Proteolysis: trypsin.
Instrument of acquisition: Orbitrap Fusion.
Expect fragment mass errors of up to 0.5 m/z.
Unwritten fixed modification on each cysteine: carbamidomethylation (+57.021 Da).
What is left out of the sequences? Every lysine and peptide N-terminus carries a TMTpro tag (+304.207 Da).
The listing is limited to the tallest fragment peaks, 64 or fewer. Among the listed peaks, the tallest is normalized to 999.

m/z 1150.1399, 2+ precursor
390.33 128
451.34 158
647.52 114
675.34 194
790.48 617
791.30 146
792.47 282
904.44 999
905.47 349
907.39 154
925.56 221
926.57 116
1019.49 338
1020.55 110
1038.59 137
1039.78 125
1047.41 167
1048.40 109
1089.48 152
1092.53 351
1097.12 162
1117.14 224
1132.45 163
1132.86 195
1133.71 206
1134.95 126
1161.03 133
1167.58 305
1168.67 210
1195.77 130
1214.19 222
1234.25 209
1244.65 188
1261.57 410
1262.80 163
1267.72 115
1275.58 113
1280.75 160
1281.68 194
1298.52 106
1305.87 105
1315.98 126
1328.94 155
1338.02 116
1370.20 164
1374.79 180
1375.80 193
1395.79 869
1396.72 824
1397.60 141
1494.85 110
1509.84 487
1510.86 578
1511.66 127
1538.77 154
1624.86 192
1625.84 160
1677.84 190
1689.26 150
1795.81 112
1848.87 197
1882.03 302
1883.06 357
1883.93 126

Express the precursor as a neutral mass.
2298.265 Da, the result of (m/z minus 1.00728) times 2.

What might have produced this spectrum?
ISGLSYLELDNPAGNK
How sure: secure, 99%

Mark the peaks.
904.44  y6
1395.79  b10
1396.72  b10 isotope
790.48  y5
1509.84  b11
1261.57  y9
1883.06  y15 isotope
905.47  y6 isotope
1019.49  y7
1167.58  b8
1882.03  y15
925.56  b6
1168.67  b8 isotope
1848.87  b15
675.34  b4
1375.80  y10 isotope
1624.86  y12
1677.84  b13
1244.65  y9-NH3
1374.79  y10
1132.45  y8
1280.75  b9
1625.84  y12 isotope
451.34  y1
907.39  b6-H2O
791.30  y5 isotope
1038.59  b7
390.33  a1
926.57  b6 isotope
647.52  a4